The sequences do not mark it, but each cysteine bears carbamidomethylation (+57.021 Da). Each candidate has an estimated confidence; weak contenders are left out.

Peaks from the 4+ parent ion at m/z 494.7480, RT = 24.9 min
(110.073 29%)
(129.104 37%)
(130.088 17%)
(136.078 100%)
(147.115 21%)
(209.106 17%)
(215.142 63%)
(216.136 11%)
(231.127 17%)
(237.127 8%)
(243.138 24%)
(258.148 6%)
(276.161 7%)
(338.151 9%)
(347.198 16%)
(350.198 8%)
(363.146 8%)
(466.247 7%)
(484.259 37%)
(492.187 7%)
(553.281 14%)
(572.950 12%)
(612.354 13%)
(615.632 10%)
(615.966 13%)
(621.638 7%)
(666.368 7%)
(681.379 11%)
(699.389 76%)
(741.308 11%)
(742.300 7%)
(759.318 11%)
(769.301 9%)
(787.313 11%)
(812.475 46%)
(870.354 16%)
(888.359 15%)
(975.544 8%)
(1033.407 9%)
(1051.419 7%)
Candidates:
1) LEENHYNTYISKKHAE (90%)
Formula: C87H130N24O29; Calculated mass: 1974.9436 Da; Explained intensity: 61%; Organism: Homo sapiens
Annotated peaks:
- 136.078: immonium Y
- 699.389: y6
- 215.142: a2
- 812.475: y7
- 484.259: y4
- 110.073: immonium H
- 243.138: b2
- 209.106: int. HA
- 612.354: y5
- 681.379: y6-18
- 216.136: int. SK
- 338.151: y3-18
- 975.544: y8
- 350.198: y6(2+)
- 466.247: y4-18
- 621.638: y15(3+)

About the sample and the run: Material from Homo sapiens was analysed. Precursors were fragmented using HCD.